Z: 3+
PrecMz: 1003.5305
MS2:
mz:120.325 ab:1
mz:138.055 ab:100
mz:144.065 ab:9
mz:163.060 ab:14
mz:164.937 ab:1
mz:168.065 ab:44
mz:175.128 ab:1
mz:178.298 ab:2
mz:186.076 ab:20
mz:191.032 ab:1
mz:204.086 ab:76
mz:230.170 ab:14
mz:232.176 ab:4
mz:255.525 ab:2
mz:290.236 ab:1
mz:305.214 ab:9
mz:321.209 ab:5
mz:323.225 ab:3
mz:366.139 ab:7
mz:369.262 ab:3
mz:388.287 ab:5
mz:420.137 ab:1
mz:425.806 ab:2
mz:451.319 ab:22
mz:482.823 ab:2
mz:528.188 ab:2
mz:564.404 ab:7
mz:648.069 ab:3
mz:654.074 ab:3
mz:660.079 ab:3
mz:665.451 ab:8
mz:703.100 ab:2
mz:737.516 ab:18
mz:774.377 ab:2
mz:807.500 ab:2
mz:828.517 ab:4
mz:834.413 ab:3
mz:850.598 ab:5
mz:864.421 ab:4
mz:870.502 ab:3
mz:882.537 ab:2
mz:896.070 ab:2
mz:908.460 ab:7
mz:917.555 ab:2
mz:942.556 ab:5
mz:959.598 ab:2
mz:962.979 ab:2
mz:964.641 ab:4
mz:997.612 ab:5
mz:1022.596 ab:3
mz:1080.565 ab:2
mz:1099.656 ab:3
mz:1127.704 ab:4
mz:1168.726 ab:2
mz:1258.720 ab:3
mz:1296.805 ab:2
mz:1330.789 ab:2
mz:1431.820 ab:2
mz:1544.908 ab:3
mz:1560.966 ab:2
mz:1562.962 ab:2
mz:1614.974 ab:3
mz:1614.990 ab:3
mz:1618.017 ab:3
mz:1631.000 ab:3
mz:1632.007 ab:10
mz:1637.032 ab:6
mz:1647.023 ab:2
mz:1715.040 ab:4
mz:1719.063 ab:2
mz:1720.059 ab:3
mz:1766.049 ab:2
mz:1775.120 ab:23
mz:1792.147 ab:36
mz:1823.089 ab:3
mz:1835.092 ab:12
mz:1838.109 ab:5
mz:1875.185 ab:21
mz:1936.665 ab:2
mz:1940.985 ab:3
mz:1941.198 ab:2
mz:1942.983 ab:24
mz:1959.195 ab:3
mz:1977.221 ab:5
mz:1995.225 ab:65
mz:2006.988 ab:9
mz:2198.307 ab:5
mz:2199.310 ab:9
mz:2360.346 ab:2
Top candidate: [TMTpro]-K[TMTpro]LN[Glycan:HexNAc2Hex5]YTLK[TMTpro] [highly likely]
Formula: C111[13C]21H221N15[15N]6O55; Precursor mass error: +0.9 ppm; Cleavages seen: 6 of 6; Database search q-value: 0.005; Protein match: Aminopeptidase N (Anpep, P97449); Precursor neutral mass: 3007.570 Da; Order taken from the database: none
Interpreted peaks: 138.055 oxonium HexNAc fragment, 144.065 oxonium HexNAc fragment, 168.065 oxonium HexNAc-2H2O, 186.076 oxonium HexNAc-H2O, 204.086 oxonium HexNAc, 305.214 intact tag, 366.139 oxonium HexHexNAc, 369.262 b1++, 425.806 b2++, 451.319 y1, 482.823 b3++, 528.188 oxonium Hex2HexNAc, 564.404 y2, 665.451 y3, 737.516 b1, 828.517 y4, 850.598 b2, 942.556 y5, 964.641 b3, 1099.656 Y2++, 1127.704 b4, 1792.147 Y0, 1995.225 Y1, 2198.307 Y2, 2199.310 Y2 isotope, 2360.346 Y3

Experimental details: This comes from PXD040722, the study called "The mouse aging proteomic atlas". The sample derives from Mus musculus. Sample conditions: strain: C57BL/6J; genotype: wild type; mixed in run: ages 6, 15, 24 and 30 months. The enzyme used for digestion was trypsin. Acquisition instrument: Orbitrap Fusion Lumos.